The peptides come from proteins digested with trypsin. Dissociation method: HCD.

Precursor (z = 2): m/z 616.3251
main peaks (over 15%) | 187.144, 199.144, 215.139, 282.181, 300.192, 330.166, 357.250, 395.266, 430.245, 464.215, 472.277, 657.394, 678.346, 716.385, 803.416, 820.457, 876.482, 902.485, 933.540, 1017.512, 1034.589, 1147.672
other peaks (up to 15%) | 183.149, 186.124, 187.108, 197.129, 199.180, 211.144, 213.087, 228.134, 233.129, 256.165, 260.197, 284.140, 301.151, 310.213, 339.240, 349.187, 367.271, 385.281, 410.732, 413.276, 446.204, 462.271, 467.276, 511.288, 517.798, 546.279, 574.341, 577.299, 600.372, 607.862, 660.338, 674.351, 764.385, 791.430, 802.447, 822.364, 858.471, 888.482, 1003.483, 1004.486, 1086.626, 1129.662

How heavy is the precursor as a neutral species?
The neutral mass is 1230.636 Da, from (m/z − 1.00728) × 2.

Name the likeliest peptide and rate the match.
TLDVSGISFHR, almost certain

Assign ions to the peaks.
a2 187.144; b2-H2O 197.129; b2 215.139; b3 330.166; y4 546.279; y6 716.385; y7 803.416; y8 902.485; y9 1017.512

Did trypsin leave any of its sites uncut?
There are none.

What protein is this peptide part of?
Enoyl-[acyl-carrier-protein] reductase [NADH] (fabI, Q8KFH6), residues 122 to 132.

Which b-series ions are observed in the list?
b2 and b3.